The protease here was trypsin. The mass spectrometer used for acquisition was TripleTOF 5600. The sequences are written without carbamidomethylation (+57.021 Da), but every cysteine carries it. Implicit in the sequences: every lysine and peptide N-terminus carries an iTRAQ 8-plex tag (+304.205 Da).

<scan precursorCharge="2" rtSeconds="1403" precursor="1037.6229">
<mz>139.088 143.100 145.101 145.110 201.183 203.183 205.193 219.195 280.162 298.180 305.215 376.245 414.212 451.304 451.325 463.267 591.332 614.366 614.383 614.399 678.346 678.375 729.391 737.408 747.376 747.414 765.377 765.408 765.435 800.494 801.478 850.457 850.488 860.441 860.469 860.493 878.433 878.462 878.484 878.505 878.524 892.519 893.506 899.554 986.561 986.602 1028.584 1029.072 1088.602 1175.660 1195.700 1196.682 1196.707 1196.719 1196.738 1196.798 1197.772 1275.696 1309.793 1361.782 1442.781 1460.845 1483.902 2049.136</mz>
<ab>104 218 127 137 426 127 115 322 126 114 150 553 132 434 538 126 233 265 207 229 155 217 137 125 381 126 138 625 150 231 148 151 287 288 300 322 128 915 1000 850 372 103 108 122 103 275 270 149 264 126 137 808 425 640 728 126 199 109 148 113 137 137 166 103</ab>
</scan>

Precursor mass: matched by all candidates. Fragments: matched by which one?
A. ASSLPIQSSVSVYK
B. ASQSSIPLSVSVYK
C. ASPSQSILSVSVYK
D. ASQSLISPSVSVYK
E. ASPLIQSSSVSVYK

Result: B, ASQSSIPLSVSVYK.

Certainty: near certain, 99%
Marked peaks: 298.180 internal SIP, 305.215 cleaved tag, 376.245 b_1+, 451.325 y_1+, 591.332 b_3+, 614.383 y_2+, 678.375 b_4+, 737.408 a_5+, 765.408 b_5+, 800.494 y_4+, 860.469 b_6-H2O+, 878.484 b_6+, 899.554 y_5+, 986.602 y_6+, 1028.584 parent-H2O++, 1029.072 parent-NH3++, 1175.660 b_9+, 1196.719 y_8+, 1309.793 y_9+, 1361.782 b_11+, 1460.845 b_12+